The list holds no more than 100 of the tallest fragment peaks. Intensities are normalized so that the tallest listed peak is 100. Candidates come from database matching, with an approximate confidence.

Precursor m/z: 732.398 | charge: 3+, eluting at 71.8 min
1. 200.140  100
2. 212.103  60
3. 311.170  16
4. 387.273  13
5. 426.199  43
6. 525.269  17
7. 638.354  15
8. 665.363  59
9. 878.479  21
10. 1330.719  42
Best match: NIPNVDVLPNAGLNVYDVLR, 0.60
Fragment annotation: 387.273 = y3, 665.363 = y5, 878.479 = y7, 1330.719 = y12, 200.140 = a2, 212.103 = int PN, 311.170 = int PNV, 426.199 = int PNVD, 525.269 = int PNVDV, 638.354 = int PNVDVL

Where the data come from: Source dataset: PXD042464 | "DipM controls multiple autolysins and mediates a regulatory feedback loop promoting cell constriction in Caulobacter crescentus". The biological material was derived from Caulobacter vibrioides. The study maps protein interaction partners of the cell-division regulator DipM and its autolysin targets in Caulobacter crescentus by crosslinking co-immunoprecipitation and mass spectrometry. These runs belong to the SdpA-FLAG bait experiment, in which the FLAG-tagged lytic transglycosylase SdpA is compared with an untagged SdpA control strain. Formaldehyde-crosslinked cells grown in M2G with xylose were lysed (French press, Triton X-100), anti-FLAG magnetic bead pull-down, on-bead trypsin digestion, C18 cleanup, LC-MS/MS on Q Exactive Plus. Conditions of this sample: strain: NA1000 derivative; material: cells; extract: anti-FLAG co-immunoprecipitation after formaldehyde crosslinking. The peptides result from digestion with trypsin. Instrument: Q Exactive Plus, HCD.